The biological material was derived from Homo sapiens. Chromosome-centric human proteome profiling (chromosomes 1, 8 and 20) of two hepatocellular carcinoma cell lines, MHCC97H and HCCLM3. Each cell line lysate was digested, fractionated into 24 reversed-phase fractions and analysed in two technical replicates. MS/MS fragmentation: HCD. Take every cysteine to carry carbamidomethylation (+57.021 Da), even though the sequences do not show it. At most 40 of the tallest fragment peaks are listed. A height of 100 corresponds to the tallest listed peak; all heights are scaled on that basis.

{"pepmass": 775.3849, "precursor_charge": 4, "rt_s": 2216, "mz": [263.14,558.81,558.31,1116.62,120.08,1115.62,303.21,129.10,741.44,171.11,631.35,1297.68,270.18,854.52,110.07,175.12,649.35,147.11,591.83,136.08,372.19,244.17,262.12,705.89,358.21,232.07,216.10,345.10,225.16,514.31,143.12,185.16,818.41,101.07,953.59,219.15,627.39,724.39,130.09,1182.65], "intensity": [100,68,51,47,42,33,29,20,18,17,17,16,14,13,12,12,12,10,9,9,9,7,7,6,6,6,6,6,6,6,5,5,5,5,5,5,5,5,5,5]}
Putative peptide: IGVFNTSGGSHSGQNSGTLN(deam)GGDVINLRPNK
Confidence in the match: highly likely
Other contenders: none
Modifications: deamidation on N20
Theoretical neutral mass: 3097.5177 Da
Precursor error: -2.3 ppm
Intensity explained: 36%
Cleavages seen: 12 of 30
Taxon: Homo sapiens
Observed mass: 3097.510 Da
Fragment assignments: 101.07 -> immonium Q; 110.07 -> immonium H; 120.08 -> immonium F; 129.10 -> y1-18; 130.09 -> y1-17; 143.12 -> a2; 147.11 -> y1; 171.11 -> b2; 270.18 -> b3; 345.10 -> N(deam)GGD internal; 358.21 -> y3; 514.31 -> y4; 591.83 -> y11^2; 627.39 -> y5; 649.35 -> y12^2; 705.89 -> y13^2; 741.44 -> y6; 854.52 -> y7; 953.59 -> y8; 1182.65 -> y11; 1297.68 -> y12